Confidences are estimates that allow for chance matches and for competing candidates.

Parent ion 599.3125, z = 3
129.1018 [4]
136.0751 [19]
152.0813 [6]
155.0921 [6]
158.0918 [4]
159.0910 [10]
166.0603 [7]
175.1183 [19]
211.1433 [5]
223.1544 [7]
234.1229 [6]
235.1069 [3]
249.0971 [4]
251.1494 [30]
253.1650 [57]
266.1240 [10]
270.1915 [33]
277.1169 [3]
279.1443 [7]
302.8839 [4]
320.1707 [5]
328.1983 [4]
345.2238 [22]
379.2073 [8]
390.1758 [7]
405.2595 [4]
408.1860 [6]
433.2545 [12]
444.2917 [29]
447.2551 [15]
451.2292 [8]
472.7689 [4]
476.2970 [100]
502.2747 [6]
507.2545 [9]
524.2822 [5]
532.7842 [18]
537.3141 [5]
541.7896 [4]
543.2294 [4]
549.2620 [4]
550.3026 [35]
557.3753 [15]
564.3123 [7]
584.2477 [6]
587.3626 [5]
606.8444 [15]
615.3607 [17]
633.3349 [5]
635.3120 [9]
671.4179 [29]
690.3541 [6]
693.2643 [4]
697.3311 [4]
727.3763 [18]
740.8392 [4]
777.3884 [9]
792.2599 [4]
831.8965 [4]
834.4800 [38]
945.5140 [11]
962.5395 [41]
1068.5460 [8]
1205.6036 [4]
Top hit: LRYC(+47.98)LHQYNIVGLR
How sure: good, 90%
Mods: trioxidation on C4; Molecular formula: C79H126N24O22S; Calculated monoisotopic mass: 1794.9199 Da; Error: -2.4 ppm; Bond coverage: 11 of 13; Protein: Methylcrotonoyl-CoA carboxylase subunit alpha, mitochondrial (Mccc1, Q99MR8); Observed mass: 1794.916 Da
Fragment ions:
129.1018 [4] = ?
136.0751 [19] = immonium Y
152.0813 [6] = ?
155.0921 [6] = ?
158.0918 [4] = y1-NH3
159.0910 [10] = ?
166.0603 [7] = ?
175.1183 [19] = y1
211.1433 [5] = ?
223.1544 [7] = internal LH-CO
234.1229 [6] = ?
235.1069 [3] = ?
249.0971 [4] = ?
251.1494 [30] = internal LH
253.1650 [57] = b2-NH3
266.1240 [10] = internal HQ
270.1915 [33] = b2
277.1169 [3] = ?
279.1443 [7] = ?
302.8839 [4] = ?
320.1707 [5] = internal RY
328.1983 [4] = y3-NH3
345.2238 [22] = y3
379.2073 [8] = internal LHQ
390.1758 [7] = ?
405.2595 [4] = a3
408.1860 [6] = ?
433.2545 [12] = b3
444.2917 [29] = y4
447.2551 [15] = ?
451.2292 [8] = ?
472.7689 [4] = ?
476.2970 [100] = ?
502.2747 [6] = ?
507.2545 [9] = ?
524.2822 [5] = ?
532.7842 [18] = ?
537.3141 [5] = ?
541.7896 [4] = y9-NH3++
543.2294 [4] = internal HQYN
549.2620 [4] = ?
550.3026 [35] = y9++
557.3753 [15] = y5
564.3123 [7] = ?
584.2477 [6] = b4
587.3626 [5] = ?
606.8444 [15] = y10++
615.3607 [17] = ?
633.3349 [5] = ?
635.3120 [9] = ?
671.4179 [29] = y6
690.3541 [6] = ?
693.2643 [4] = ?
697.3311 [4] = b5
727.3763 [18] = ?
740.8392 [4] = ?
777.3884 [9] = ?
792.2599 [4] = ?
831.8965 [4] = ?
834.4800 [38] = y7
945.5140 [11] = y8-NH3
962.5395 [41] = y8
1068.5460 [8] = ?
1205.6036 [4] = ?

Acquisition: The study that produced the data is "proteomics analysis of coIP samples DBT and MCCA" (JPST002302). The sample under study is from Mus musculus. The sample: treatment: anti-MCCA antibody pull-down. Proteins were subjected to digestion with trypsin. How were the spectra acquired? On Q Exactive, using HCD.